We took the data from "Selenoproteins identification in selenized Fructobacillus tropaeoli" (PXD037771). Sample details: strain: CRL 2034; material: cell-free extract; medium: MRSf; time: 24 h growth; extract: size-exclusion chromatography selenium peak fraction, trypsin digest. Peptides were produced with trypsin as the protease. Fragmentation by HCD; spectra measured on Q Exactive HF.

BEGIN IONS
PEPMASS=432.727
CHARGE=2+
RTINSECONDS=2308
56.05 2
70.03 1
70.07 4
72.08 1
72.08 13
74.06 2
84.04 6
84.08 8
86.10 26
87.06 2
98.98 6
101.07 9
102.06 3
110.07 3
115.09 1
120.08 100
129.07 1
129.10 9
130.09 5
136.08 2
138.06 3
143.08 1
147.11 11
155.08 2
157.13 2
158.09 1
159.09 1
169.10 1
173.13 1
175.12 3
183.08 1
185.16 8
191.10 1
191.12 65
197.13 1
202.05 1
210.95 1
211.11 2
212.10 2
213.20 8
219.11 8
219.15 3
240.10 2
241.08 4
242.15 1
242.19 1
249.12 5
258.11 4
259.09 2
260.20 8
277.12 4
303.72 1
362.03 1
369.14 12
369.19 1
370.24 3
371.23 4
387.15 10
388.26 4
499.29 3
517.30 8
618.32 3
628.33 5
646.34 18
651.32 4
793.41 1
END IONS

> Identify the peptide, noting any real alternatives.
* AFEEQLK | firm, 99%

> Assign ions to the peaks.
120.08 -> F immonium; 191.12 -> a2+; 86.10 -> L/I immonium; 646.34 -> y5+; 369.14 -> internal EEQ-H2O; 147.11 -> y1+; 387.15 -> internal EEQ; 101.07 -> Q immonium; 129.10 -> y1-H2O+; 219.11 -> b2+; 84.08 -> K-NH3 immonium; 260.20 -> y2+; 517.30 -> y4+; 84.04 -> E-H2O immonium; 628.33 -> y5-H2O+; 249.12 -> internal FE-CO; 130.09 -> y1-NH3+; 371.23 -> y3-NH3+; 388.26 -> y3+; 241.08 -> internal EE-H2O; 258.11 -> internal EQ; 277.12 -> internal FE; 102.06 -> E immonium; 499.29 -> y4-H2O+; 370.24 -> y3-H2O+; 259.09 -> internal EE; 240.10 -> internal EQ-H2O; 242.19 -> y2-H2O+; 242.15 -> internal QL; 793.41 -> y6+

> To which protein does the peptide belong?
Related to diketogulonate reductase (ARA1) (R53137_KAKDMLNK_00177, A0ABM9MMY5), residues 126 to 132; the same sequence is also encoded elsewhere (other genes: 1).